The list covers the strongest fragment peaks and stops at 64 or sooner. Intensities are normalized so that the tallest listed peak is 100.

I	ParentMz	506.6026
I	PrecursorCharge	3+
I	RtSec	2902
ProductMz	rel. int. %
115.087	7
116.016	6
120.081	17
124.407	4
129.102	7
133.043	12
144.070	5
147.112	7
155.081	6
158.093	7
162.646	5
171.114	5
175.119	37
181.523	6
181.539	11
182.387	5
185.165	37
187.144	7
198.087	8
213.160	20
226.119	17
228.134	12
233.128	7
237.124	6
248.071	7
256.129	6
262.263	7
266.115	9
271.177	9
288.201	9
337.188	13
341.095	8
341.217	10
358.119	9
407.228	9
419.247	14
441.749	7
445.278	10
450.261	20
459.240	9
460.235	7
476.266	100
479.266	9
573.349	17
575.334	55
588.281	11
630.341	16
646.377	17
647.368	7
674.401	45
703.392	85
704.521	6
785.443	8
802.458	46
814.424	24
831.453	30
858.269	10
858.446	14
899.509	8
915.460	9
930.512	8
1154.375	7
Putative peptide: LVQSC[+57.0215]VQGAVGMLR (0.99)
Mods: carbamidomethylation on C5
Explained intensity: 54%
Precursor neutral mass: 1516.786 Da
Labelled peaks: 133.04 is imm. C(cam); 158.09 is y1-NH3; 171.11 is internal-AV; 175.12 is y1; 185.17 is a2; 213.16 is b2; 228.13 is internal-VQ; 248.07 is internal-SC[+57.0215]; 271.18 is y2-NH3; 288.20 is y2; 341.22 is b3; 419.25 is y3; 459.24 is y4-NH3; 476.27 is y4; 575.33 is y5; 588.28 is b5; 646.38 is y6; 703.39 is y7; 814.42 is y8-NH3; 831.45 is y8; 930.51 is y9

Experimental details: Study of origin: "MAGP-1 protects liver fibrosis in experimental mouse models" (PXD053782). Sample organism: Mus musculus. Sample conditions: material: liver extracellular matrix scaffold; genotype: wild type (Mfap2+/+ littermate); treatment: carbon tetrachloride (CCl4) injection; time: 8 weeks of CCl4; extract: decellularized insoluble matrix, in-solution digest. Digestion was done with trypsin. MS/MS on LTQ Orbitrap Elite, fragmentation by HCD.